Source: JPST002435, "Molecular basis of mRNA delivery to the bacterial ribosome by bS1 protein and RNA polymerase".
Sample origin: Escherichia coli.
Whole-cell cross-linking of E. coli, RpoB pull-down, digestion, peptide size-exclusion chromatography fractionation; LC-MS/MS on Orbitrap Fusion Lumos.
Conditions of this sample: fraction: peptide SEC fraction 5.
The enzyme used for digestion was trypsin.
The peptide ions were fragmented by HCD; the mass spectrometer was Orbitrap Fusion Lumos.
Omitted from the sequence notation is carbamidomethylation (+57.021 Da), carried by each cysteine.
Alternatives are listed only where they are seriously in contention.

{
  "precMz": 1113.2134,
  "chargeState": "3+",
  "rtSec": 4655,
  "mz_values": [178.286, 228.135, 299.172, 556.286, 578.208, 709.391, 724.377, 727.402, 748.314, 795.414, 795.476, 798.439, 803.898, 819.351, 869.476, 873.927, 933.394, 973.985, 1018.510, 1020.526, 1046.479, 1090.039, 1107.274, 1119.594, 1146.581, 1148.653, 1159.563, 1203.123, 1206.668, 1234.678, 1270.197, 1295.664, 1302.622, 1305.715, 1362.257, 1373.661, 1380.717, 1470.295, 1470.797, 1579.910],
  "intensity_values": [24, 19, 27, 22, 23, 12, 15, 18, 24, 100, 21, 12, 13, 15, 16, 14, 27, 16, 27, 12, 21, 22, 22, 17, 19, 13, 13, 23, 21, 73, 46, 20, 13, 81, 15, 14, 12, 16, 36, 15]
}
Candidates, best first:
  RAAGEAPAAPQVTAEDASASLAE(me)LLNAGLGGSDNE (low)
Neutral mass: 3336.618 Da
Annotated peaks:
ion	m/z
y6	578.208
y8	748.314
y9	819.351
y10	933.394
y11	1046.479
y12	1159.563
y13	1302.622
y14	1373.661
b6	556.286
b8	724.377
b9	795.414
b11	1020.526
b12	1119.594
b17^2	803.898
b22^2	1018.510
b23^2	1090.039
b24^2	1146.581
b25^2	1203.123
b27^2	1295.664
b29^2	1380.717
b19-H2O^2	873.927
b21-H2O^2	973.985
internal-QV	228.135
internal-LNA	299.172